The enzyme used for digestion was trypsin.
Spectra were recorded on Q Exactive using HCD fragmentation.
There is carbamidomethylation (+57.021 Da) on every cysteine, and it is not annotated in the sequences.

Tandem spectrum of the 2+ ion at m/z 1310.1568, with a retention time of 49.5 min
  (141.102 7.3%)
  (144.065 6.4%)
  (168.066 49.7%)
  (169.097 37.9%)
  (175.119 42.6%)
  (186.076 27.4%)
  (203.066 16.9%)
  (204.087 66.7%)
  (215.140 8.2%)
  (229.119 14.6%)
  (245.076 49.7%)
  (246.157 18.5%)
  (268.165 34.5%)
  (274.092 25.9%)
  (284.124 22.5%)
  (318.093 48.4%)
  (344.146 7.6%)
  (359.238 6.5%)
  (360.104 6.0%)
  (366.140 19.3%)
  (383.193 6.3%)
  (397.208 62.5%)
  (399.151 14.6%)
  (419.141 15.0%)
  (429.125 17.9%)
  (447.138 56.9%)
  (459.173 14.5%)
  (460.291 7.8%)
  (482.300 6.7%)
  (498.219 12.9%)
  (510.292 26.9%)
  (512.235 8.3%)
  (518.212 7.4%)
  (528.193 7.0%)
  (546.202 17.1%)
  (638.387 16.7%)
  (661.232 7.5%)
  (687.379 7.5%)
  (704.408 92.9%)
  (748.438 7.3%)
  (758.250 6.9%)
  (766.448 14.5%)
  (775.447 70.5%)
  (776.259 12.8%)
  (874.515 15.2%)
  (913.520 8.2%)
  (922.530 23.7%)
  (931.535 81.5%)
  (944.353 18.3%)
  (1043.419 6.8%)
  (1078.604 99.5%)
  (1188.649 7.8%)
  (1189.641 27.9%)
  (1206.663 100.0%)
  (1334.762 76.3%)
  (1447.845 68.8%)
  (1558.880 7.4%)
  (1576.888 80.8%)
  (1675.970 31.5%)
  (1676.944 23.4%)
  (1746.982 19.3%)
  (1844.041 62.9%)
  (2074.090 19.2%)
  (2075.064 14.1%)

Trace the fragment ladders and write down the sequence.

With a charge of 2+, the precursor at m/z 1310.1568 amounts to 2618.299 Da as a neutral molecule.

y series, read from the C-terminus, starting from water plus a proton (19.018):
y1 175.119: +156.101 = R
y2 246.157: +71.038 = A
y3 359.238: +113.081 = L/I
y4 460.291: +101.053 = T
y6 704.408: +244.117 = possibly F + P, or L/I + M (order not shown)
y7 775.447: +71.039 = A
y8 874.515: +99.068 = V
y9 931.535: +57.020 = G
y10 1078.604: +147.069 = F
y11 1206.663: +128.059 = Q
y12 1334.762: +128.099 = K
y13 1447.845: +113.083 = L/I
y14 1576.888: +129.043 = E
y15 1675.970: +99.082 = V
y17 1844.041: +168.071 = possibly A + P (order not shown)
y19 2074.090: +230.049 = tentatively D + D
Beyond the last y ion, up to the whole peptide (MH+): 545.22 = an open gap

b series, read from the N-terminus, starting from a proton (1.007):
b2 203.066: +202.059 = possibly A + M, or D + S (order not shown)
b3 318.093: +115.027 = D
b4 447.138: +129.045 = E
b5 546.202: +99.064 = V
b6 661.232: +115.030 = D
b7 776.259: +115.027 = D
b9 944.353: +168.094 = possibly A + P (order not shown)
b10 1043.419: +99.066 = V

From these steps alone: [202.059 Da]DEVDD[168.094 Da]VELKQFGVA[244.117 Da]TLAR. L is written for L/I.

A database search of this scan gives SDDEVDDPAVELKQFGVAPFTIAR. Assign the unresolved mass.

The gap of 202.059 is SD, calculated 202.059.
The gap of 168.094 is PA, calculated 168.090.
The gap of 244.117 is PF, calculated 244.121.
Total: 2618.286 Da calculated, 2618.299 Da from the precursor.

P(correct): 99%
Peak annotations: y11 = 1206.663 | y10 = 1078.604 | y6 = 704.408 | y9 = 931.535 | y14 = 1576.888 | y12 = 1334.762 | y7 = 775.447 | y13 = 1447.845 | y17 = 1844.041 | internal-PAVE = 397.208 | b4 = 447.138 | internal-DE = 245.076 | b3 = 318.093 | y1 = 175.119 | internal-PA = 169.097 | internal-PAV = 268.165 | y15 = 1675.970 | y11-17 = 1189.641 | internal-PAVEL = 510.292 | y17^2 = 922.530 | internal-DPA = 284.124 | y16 = 1746.982 | y19 = 2074.090 | y2 = 246.157 | b9 = 944.353 | b4-18 = 429.125 | b5 = 546.202 | b2 = 203.066 | internal-PAVELK = 638.387 | y8 = 874.515 | a4 = 419.141 | internal-DDPA = 399.151 | internal-EV = 229.119 | internal-DDEV = 459.173 | b7 = 776.259 | internal-TI = 215.140 | y9-18 = 913.520 | y11-18 = 1188.649 | y4 = 460.291 | internal-DEV = 344.146 | y6-17 = 687.379 | b6 = 661.232 | a5 = 518.212 | y14-18 = 1558.880 | internal-PA-28 = 141.102 | b5-18 = 528.193 | b7-18 = 758.250 | b10 = 1043.419 | y3 = 359.238 | internal-DPAV = 383.193 | internal-DDE = 360.104